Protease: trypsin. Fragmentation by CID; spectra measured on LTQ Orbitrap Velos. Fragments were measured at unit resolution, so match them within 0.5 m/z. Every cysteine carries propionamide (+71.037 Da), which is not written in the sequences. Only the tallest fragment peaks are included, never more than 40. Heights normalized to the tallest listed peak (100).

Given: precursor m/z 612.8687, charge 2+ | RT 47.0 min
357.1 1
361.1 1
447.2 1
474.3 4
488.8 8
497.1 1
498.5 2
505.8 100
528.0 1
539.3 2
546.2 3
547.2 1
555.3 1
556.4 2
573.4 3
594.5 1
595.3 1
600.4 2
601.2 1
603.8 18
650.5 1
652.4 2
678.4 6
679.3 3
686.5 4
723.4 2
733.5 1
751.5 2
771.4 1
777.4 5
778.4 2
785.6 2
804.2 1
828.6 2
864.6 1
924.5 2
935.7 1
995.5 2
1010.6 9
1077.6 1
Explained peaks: 474.3 -> y4 | 573.4 -> y5 | 686.5 -> y6 | 785.6 -> y7 | 1010.6 -> y9 | 505.8 -> y9(2+) | 539.3 -> b5 | 751.5 -> b7 | 723.4 -> a7 | 603.8 -> precursor-18(2+)
First choice: LTPQVLVIADR, probability 99%
Molecular formula: C55H97N15O16; Calculated mass: 1223.7238 Da; Explained intensity: 71%; Bonds covered: 5 of 10; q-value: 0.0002; Precursor neutral mass: 1223.723 Da; Order taken from the database: L1-T2, P3-Q4, I8-R11